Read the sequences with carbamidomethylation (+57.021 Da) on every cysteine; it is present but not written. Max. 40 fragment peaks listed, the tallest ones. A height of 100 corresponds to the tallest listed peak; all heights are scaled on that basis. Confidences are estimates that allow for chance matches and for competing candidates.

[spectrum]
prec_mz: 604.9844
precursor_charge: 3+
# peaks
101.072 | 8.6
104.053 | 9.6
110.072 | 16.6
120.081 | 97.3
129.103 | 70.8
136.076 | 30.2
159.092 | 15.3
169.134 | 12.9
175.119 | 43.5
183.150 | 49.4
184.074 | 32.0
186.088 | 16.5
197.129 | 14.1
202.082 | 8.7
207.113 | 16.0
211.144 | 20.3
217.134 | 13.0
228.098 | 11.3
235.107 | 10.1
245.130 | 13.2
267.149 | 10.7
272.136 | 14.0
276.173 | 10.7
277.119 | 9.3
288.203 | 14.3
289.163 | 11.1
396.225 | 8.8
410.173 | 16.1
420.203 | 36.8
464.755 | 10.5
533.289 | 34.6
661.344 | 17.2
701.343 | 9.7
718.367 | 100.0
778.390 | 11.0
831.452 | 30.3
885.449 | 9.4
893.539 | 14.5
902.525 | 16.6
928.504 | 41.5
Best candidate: FKFFDVTPLGQIMNR (0.99)
Formula: C85H129N21O21S; Monoisotopic mass: 1811.9393 Da; Precursor error: -4.3 ppm; Intensity explained: 66%; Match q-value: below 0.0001; From protein: ATP-dependent bile acid permease (NCU03591, Q7S770); Protein positions: 1155-1169; Protein's organism: Neurospora crassa; Neutral mass: 1811.931 Da
Peaks accounted for:
  101.072 imm Q
  104.053 imm M
  120.081 imm F
  175.119 y1
  183.150 int PL-28
  186.088 int GQ
  211.144 int PL
  245.130 int IM
  267.149 y4^2+
  272.136 y2-17
  276.173 b2
  289.163 y2
  396.225 int PLGQ
  410.173 int FFD
  420.203 y3
  464.755 y8^2+
  533.289 y4
  661.344 y5
  701.343 y6-17
  718.367 y6
  831.452 y7
  885.449 b7
  928.504 y8

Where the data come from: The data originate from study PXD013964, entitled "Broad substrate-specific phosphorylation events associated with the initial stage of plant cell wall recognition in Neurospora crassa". Taxonomy: Neurospora crassa. The digesting enzyme was trypsin. These spectra were measured on Q Exactive.